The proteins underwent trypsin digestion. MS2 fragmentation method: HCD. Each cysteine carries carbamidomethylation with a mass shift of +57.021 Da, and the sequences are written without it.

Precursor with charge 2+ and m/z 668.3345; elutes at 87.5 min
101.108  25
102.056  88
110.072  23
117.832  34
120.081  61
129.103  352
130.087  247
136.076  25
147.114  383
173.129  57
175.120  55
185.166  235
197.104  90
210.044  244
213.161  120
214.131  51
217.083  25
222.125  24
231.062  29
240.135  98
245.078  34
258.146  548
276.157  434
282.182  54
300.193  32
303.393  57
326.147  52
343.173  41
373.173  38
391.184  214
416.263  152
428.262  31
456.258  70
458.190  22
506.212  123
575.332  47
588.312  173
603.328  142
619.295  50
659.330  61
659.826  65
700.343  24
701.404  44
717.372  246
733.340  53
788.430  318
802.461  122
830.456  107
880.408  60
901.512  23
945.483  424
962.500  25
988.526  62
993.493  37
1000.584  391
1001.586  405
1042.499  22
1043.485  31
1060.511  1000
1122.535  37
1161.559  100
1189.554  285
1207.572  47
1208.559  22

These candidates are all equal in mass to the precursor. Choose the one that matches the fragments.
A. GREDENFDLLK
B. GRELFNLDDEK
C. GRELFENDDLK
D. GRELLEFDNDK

Final answer: B, GRELFNLDDEK.

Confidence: 0.99
Peak annotations: 101.108 (K immonium), 102.056 (E immonium), 120.081 (F immonium), 129.103 (y1-H2O), 130.087 (y1-NH3), 147.114 (y1), 197.104 (b2-NH3), 214.131 (b2), 217.083 (internal DE-CO), 231.062 (internal DD), 245.078 (internal DE), 258.146 (y2-H2O), 276.157 (y2), 326.147 (b3-NH3), 343.173 (b3), 373.173 (y3-H2O), 391.184 (y3), 428.262 (a4), 456.258 (b4), 458.190 (internal NLDD), 506.212 (y4), 575.332 (a5), 603.328 (b5), 619.295 (y5), 659.330 (precursor-H2O 2+), 659.826 (precursor-NH3 2+), 700.343 (b6-NH3), 717.372 (b6), 733.340 (y6), 802.461 (a7), 830.456 (b7), 880.408 (y7), 945.483 (b8), 993.493 (y8), 1042.499 (b9-H2O), 1043.485 (b9-NH3), 1060.511 (b9), 1122.535 (y9), 1161.559 (a10), 1189.554 (b10)